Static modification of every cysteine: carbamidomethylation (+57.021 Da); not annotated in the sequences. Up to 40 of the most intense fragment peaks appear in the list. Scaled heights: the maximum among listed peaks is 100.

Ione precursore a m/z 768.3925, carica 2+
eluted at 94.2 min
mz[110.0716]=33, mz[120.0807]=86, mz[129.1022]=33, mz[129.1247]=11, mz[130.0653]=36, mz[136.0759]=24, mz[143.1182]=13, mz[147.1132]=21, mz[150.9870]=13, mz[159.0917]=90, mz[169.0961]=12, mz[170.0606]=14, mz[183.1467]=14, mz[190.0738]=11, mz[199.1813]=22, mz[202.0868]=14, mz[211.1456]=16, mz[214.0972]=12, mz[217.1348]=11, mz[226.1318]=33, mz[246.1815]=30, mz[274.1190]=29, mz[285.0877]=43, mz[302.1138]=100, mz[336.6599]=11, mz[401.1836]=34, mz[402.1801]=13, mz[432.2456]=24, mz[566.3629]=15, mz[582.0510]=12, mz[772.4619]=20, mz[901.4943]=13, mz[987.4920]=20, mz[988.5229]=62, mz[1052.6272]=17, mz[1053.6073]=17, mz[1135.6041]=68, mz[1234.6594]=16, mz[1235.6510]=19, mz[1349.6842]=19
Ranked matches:
  WDVFSENLLADVK - 99%
Chemical formula: C71H106N16O22; Monoisotopic mass: 1534.7668 Da; Explained intensity: 59%; Backbone bonds with an ion: 9 of 12; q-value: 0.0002; Species: Homo sapiens
Labelled peaks: 120.0807 (immonium F); 129.1022 (y1-18); 147.1132 (y1); 159.0917 (immonium W); 246.1815 (y2); 274.1190 (a2); 302.1138 (b2); 401.1836 (b3); 432.2456 (y4); 772.4619 (y7); 901.4943 (y8); 988.5229 (y9); 1135.6041 (y10); 1234.6594 (y11); 1349.6842 (y12)

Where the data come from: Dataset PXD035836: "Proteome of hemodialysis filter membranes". Taxonomy: Homo sapiens. Experimental condition: material: hemodialysis membrane eluate; clinical group: end stage renal disease; treatment: hemodialysis; extract: chaotropic buffer elution; time: day 5; method: Orbitrap Exploris 480 with FAIMS. Protease: trypsin. Fragmented by HCD.